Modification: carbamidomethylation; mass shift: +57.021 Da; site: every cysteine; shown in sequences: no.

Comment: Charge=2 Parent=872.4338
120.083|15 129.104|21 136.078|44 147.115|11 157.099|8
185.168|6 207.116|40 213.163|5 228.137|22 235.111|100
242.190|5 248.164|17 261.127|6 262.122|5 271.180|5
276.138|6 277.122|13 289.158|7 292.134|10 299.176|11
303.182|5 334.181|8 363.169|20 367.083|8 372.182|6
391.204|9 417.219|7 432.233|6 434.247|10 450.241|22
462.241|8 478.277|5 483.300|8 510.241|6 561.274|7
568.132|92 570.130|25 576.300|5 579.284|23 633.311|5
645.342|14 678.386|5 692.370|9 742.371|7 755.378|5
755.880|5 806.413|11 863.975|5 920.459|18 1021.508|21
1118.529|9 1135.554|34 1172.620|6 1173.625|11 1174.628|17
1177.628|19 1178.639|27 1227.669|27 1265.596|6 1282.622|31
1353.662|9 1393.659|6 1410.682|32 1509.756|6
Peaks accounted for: 120.083 [immonium F], 129.104 [y1-H2O], 136.078 [immonium Y], 147.115 [y1], 157.099 [internal-VG], 207.116 [a2], 228.137 [internal-NL], 235.111 [b2], 248.164 [y2], 262.122 [internal-FN], 276.138 [internal-GAF], 299.176 [internal-AVGA], 334.181 [b3], 363.169 [internal-FNT], 391.204 [b4], 432.233 [y3-H2O], 434.247 [a5], 450.241 [y3], 462.241 [b5], 561.274 [y4-H2O], 579.284 [y4], 692.370 [y5], 755.378 [y13++], 755.880 [y13++ M+1], 806.413 [y6], 920.459 [y7], 1021.508 [y8], 1118.529 [y9-NH3], 1135.554 [y9], 1265.596 [y10-NH3], 1282.622 [y10], 1353.662 [y11], 1393.659 [y12-NH3], 1410.682 [y12], 1509.756 [y13]
Assignment: YAVGAFNTNNLEW(ox)TK (fair)

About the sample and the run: Recorded for this sample: material: bacterial cells; medium: meat simulation medium; time: exponential growth phase. The digest was prepared with trypsin. MS/MS on Q Exactive HF-X, fragmentation by HCD.